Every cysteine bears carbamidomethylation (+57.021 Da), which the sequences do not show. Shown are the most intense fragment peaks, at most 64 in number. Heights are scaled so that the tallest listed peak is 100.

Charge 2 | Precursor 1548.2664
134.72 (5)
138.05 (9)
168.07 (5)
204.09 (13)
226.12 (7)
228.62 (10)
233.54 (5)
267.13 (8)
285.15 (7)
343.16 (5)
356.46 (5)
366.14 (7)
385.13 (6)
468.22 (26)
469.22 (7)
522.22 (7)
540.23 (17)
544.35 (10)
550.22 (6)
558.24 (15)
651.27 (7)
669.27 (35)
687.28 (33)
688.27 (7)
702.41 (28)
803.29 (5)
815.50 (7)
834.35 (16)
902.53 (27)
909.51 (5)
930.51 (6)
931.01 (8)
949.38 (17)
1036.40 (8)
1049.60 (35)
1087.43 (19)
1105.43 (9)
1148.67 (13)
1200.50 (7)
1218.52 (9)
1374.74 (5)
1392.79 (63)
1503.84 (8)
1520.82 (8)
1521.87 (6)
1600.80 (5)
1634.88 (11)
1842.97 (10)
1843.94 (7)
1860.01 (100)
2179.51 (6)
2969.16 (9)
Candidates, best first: {"[Acetyl]-LEDGTEFDSSLPQNQPFVFSLGTGQVIK": "90%"}
Chemical formula: C139H211N33O47
Theoretical neutral mass: 3094.5135 Da
Bonds covered: 15 of 27
Protein: Peptidyl-prolyl cis-trans isomerase FKBP2 (FKBP2, P26885)
Location: 60-87
Stretches of unproven order: L1-E2, D3-T5, S10-L11, P12-Q13, N14-Q15, P16-F17, G22-T23, G24-K28
Fragment ions:
  226.12 int. PQ
  267.13 b2-H2O
  285.15 b2
  468.22 int. PQNQ
  540.23 b5-H2O
  544.35 y5
  558.24 b5
  669.27 b6-H2O
  687.28 b6
  702.41 y7
  815.50 y8
  834.35 b7
  902.53 y9
  930.51 y17++
  931.01 y17++ isotope
  949.38 b8
  1036.40 b9
  1049.60 y10
  1105.43 b10-H2O
  1148.67 y11
  1218.52 b11-H2O
  1392.79 y13
  1503.84 y14-NH3
  1634.88 y15
  1842.97 y17-NH3
  1860.01 y17

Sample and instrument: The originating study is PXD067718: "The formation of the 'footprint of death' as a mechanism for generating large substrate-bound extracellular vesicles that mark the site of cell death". Species: Homo sapiens. Sample conditions: strain: A431; treatment: BH3-mimetic cocktail (ABT-737 plus S63845); dose: 2.5 µM ABT-737, 0.5 µM S63845. Enzymatic digestion was performed using trypsin. The spectra come from Orbitrap Eclipse, and fragmentation was by HCD.